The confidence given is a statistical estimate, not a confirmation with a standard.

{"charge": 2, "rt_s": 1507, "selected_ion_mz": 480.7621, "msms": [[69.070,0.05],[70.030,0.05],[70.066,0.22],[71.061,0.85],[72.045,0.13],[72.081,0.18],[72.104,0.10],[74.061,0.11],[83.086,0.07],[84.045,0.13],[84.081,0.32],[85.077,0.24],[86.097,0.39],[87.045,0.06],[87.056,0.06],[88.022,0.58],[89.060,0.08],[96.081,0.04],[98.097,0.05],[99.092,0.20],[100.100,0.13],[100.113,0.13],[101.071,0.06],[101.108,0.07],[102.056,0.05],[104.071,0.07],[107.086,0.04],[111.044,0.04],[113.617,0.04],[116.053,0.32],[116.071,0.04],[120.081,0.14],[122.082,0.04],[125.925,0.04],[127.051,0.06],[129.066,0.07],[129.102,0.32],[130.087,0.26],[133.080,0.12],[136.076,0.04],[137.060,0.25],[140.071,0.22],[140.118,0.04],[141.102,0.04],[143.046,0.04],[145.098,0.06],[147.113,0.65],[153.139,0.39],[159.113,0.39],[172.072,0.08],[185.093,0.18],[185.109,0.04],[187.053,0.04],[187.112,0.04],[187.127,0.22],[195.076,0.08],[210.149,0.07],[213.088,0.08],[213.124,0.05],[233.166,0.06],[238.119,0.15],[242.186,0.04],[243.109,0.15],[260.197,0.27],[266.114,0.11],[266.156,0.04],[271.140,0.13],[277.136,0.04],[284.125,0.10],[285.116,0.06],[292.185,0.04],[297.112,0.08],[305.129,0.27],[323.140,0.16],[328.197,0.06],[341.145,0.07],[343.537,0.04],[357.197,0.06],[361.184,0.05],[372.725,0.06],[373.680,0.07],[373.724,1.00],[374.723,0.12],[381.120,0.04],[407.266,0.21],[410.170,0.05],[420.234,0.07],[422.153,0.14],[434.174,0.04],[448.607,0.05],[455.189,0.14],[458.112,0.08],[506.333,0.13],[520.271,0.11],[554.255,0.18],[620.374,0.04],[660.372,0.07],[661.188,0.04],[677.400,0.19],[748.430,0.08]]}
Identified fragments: 147.113 (y1+ +K); 260.197 (y2+ +L); 407.266 (y3+ +F); 506.333 (y4+ +V); 620.374 (y5+ +N); 677.400 (y6+ +G); 748.430 (y7+ +A); 374.723 (y7++); 213.088 (b2+ +(-17.03)-QT); 284.125 (b3+ +A); 341.145 (b4+ +G); 455.189 (b5+ +N); 554.255 (b6+ +V); 129.102 (y1-H2O+); 130.087 (y1-NH3+); 242.186 (y2-H2O+); 660.372 (y6-NH3+); 195.076 (b2-H2O+); 266.114 (b3-H2O+); 323.140 (b4-H2O+); 84.045 (a1+); 185.093 (a2+); 243.109 (internal AGN); 271.140 (internal GNV); 72.081 (immonium V); 74.061 (immonium T); 84.081 (immonium K-NH3); 86.097 (immonium L/I); 87.056 (immonium N); 101.071 (immonium Q); 101.108 (immonium K); 120.081 (immonium F)
Putative peptide: (-17.03)-QTAGNVFLK
Conf.: confident, 99%
Bonds covered: 7 of 8 | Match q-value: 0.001 | Source protein: Ubiquitin-fold modifier 1 (UFM1, P61960) | Position in protein: 61-69 | Taxon: Homo sapiens | Observed mass: 959.510 Da | Stretches of unproven order: Q1-T2

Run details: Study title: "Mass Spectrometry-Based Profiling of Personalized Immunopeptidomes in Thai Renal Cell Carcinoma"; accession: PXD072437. Biological source: Homo sapiens. No digest: the peptides were measured without adding a protease. These spectra were measured on Q Exactive HF.